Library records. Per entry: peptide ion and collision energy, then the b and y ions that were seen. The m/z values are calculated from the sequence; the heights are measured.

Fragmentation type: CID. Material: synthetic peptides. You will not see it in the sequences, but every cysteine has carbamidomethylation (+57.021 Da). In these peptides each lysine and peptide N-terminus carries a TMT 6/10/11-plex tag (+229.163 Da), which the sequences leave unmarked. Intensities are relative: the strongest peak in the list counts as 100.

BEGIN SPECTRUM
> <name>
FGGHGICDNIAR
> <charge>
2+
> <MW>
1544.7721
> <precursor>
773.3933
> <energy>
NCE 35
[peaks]
(359.240, 3.0) (y3+)
(377.239, 12.0) (b1+)
(399.727, 2.0) (b6++)
(434.260, 9.0) (b2+)
(473.283, 100.0) (y4+)
(479.742, 3.0) (b7++)
(491.282, 14.0) (b3+)
(528.256, 3.0) (y9++)
(537.255, 9.0) (b8++)
(585.278, 9.0) (y11++)
(588.310, 6.0) (y5+)
(594.277, 39.0) (b9++)
(628.340, 33.0) (b4+)
(650.819, 21.0) (b10++)
(685.362, 15.0) (b5+)
(686.337, 20.0) (b11++)
(748.341, 15.0) (y6+)
(798.446, 15.0) (b6+)
(861.425, 7.0) (y7+)
(918.446, 33.0) (y8+)
(958.477, 8.0) (b7+)
(1055.505, 17.0) (y9+)
(1073.504, 98.0) (b8+)
(1112.527, 10.0) (y10+)
(1169.548, 28.0) (y11+)
(1187.547, 5.0) (b9+)
(1300.631, 6.0) (b10+)
(1371.668, 16.0) (b11+)
END SPECTRUM

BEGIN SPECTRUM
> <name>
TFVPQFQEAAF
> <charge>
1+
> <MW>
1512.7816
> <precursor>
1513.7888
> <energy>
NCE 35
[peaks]
(478.286, 10.0) (b2+)
(577.355, 47.0) (b3+)
(674.407, 1.0) (b4+)
(802.466, 13.0) (b5+)
(937.441, 41.0) (y8+)
(949.534, 19.0) (b6+)
(1036.510, 4.0) (y9+)
(1077.593, 21.0) (b7+)
(1183.578, 2.0) (y10+)
(1206.636, 47.0) (b8+)
(1277.673, 66.0) (b9+)
(1348.710, 100.0) (b10+)
END SPECTRUM

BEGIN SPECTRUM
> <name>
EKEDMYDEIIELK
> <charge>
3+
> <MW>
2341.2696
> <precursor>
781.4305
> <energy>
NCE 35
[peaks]
(245.184, 3.0) (y2++)
(309.705, 2.0) (y3++)
(359.213, 15.0) (b1+)
(376.276, 52.0) (y1+)
(422.789, 2.0) (y5++)
(480.774, 2.0) (b4++)
(487.310, 5.0) (y6++)
(489.360, 12.0) (y2+)
(544.824, 17.0) (y7++)
(546.294, 8.0) (b5++)
(618.402, 13.0) (y3+)
(626.355, 5.0) (y8++)
(627.826, 4.0) (b6++)
(685.339, 12.0) (b7++)
(691.876, 15.0) (y9++)
(716.471, 11.0) (b2+)
(731.486, 22.0) (y4+)
(749.389, 77.0) (y10++)
(749.860, 100.0) (b8++)
(806.402, 6.0) (b9++)
(813.910, 4.0) (y11++)
(844.570, 4.0) (y5+)
(845.513, 5.0) (b3+)
(862.945, 6.0) (b10++)
(927.466, 20.0) (b11++)
(960.540, 18.0) (b4+)
(973.613, 6.0) (y6+)
(984.008, 49.0) (b12++)
(992.539, 25.0) (y12++)
(1088.640, 22.0) (y7+)
(1091.581, 6.0) (b5+)
(1254.644, 14.0) (b6+)
(1369.671, 2.0) (b7+)
(1497.771, 9.0) (y10+)
(1498.714, 2.0) (b8+)
(1626.813, 2.0) (y11+)
END SPECTRUM

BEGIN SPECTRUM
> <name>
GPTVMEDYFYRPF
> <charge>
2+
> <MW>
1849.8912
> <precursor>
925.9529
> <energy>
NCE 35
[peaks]
(263.139, 1.0) (y2+)
(287.192, 3.0) (b1+)
(419.240, 1.0) (y3+)
(485.292, 7.0) (b3+)
(582.303, 3.0) (y4+)
(584.361, 15.0) (b4+)
(715.401, 11.0) (b5+)
(729.372, 5.0) (y5+)
(794.887, 44.0) (b11++)
(843.413, 12.0) (b12++)
(844.444, 17.0) (b6+)
(892.435, 92.0) (y6+)
(959.471, 100.0) (b7+)
(1007.462, 14.0) (y7+)
(1122.534, 15.0) (b8+)
(1136.505, 6.0) (y8+)
(1267.545, 16.0) (y9+)
(1269.602, 14.0) (b9+)
(1366.614, 4.0) (y10+)
(1432.666, 7.0) (b10+)
(1467.661, 1.0) (y11+)
(1564.714, 9.0) (y12+)
END SPECTRUM

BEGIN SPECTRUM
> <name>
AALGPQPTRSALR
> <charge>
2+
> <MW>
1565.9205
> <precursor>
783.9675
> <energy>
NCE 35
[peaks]
(288.203, 4.2) (y2+)
(301.207, 20.8) (b1+)
(359.240, 12.5) (y3+)
(372.244, 45.8) (b2+)
(446.272, 20.8) (y4+)
(485.328, 50.0) (b3+)
(541.807, 16.7) (y10++)
(542.350, 33.3) (b4+)
(561.335, 16.7) (b9++)
(598.349, 8.3) (y11++)
(602.373, 8.3) (y5+)
(604.851, 12.5) (b10++)
(633.867, 20.8) (y12++)
(639.403, 25.0) (b5+)
(640.370, 29.2) (b11++)
(696.912, 54.2) (b12++)
(703.421, 12.5) (y6+)
(767.461, 75.0) (b6+)
(800.474, 12.5) (y7+)
(965.562, 12.5) (b8+)
(1025.585, 8.3) (y9+)
(1082.607, 12.5) (y10+)
(1121.663, 12.5) (b9+)
(1195.691, 4.2) (y11+)
(1208.695, 16.7) (b10+)
(1392.816, 100.0) (b12+)
END SPECTRUM

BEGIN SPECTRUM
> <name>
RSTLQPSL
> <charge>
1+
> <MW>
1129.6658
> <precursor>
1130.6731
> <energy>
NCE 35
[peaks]
(386.271, 24.1) (b1+)
(473.303, 6.9) (b2+)
(557.329, 51.7) (y5+)
(574.351, 10.3) (b3+)
(687.435, 72.4) (b4+)
(815.494, 100.0) (b5+)
(912.546, 10.3) (b6+)
(999.578, 58.6) (b7+)
END SPECTRUM

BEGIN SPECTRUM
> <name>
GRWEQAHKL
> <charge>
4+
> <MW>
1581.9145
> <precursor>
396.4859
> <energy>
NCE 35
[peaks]
(222.150, 4.0) (b2++)
(313.713, 12.0) (y3++)
(318.857, 4.0) (y6+++)
(365.528, 98.0) (b7+++)
(379.711, 8.0) (b4++)
(380.884, 2.0) (y7+++)
(443.740, 22.0) (b5++)
(477.782, 2.0) (y6++)
(479.259, 100.0) (b6++)
(484.614, 20.0) (b8+++)
(489.360, 36.0) (y2+)
(547.788, 4.0) (b7++)
(570.822, 2.0) (y7++)
END SPECTRUM

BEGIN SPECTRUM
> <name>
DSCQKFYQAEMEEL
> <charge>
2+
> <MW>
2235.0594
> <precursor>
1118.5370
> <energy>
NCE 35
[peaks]
(345.197, 11.0) (b1+)
(432.229, 1.0) (b2+)
(592.260, 1.0) (b3+)
(694.358, 6.0) (b7++)
(720.318, 4.0) (b4+)
(721.307, 2.0) (y6+)
(758.387, 34.0) (b8++)
(758.881, 4.0) (y10++)
(793.906, 21.0) (b9++)
(849.366, 6.0) (y7+)
(858.427, 77.0) (b10++)
(923.947, 42.0) (b11++)
(946.442, 4.0) (y13++)
(988.468, 83.0) (b12++)
(1012.429, 3.0) (y8+)
(1052.990, 100.0) (b13++)
(1077.576, 20.0) (b5+)
(1159.498, 1.0) (y9+)
(1224.645, 9.0) (b6+)
(1387.708, 7.0) (b7+)
(1515.767, 7.0) (b8+)
(1516.755, 5.0) (y10+)
(1586.804, 2.0) (b9+)
(1715.846, 2.0) (b10+)
(1891.877, 5.0) (y13+)
END SPECTRUM

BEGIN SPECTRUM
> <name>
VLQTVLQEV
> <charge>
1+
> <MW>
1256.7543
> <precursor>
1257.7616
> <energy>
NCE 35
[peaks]
(442.323, 9.0) (b2+)
(570.381, 19.0) (b3+)
(671.429, 31.0) (b4+)
(770.497, 61.0) (b5+)
(883.581, 74.0) (b6+)
(929.530, 2.0) (y8+)
(1011.640, 82.0) (b7+)
(1140.683, 100.0) (b8+)
END SPECTRUM

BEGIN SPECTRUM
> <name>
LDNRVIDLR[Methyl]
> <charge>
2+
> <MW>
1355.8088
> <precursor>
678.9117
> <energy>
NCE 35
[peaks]
(302.219, 71.0) (y2+)
(450.275, 4.0) (y7++)
(458.281, 8.0) (b2+)
(507.788, 1.0) (y8++)
(528.306, 2.0) (b7++)
(629.398, 1.0) (y5+)
(899.542, 5.0) (y7+)
(1055.605, 100.0) (b7+)
(1168.689, 1.0) (b8+)
END SPECTRUM

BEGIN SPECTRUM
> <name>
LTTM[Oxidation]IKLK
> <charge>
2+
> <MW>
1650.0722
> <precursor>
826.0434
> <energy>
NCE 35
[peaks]
(343.254, 59.1) (b1+)
(376.276, 59.1) (y1+)
(489.360, 9.1) (y2+)
(581.867, 22.7) (b6++)
(604.396, 22.7) (y6++)
(638.409, 63.6) (b7++)
(654.920, 59.1) (y7++)
(692.385, 4.5) (b4+)
(805.469, 45.5) (b5+)
(846.618, 40.9) (y3+)
(1162.727, 27.3) (b6+)
(1275.811, 68.2) (b7+)
(1308.833, 100.0) (y7+)
END SPECTRUM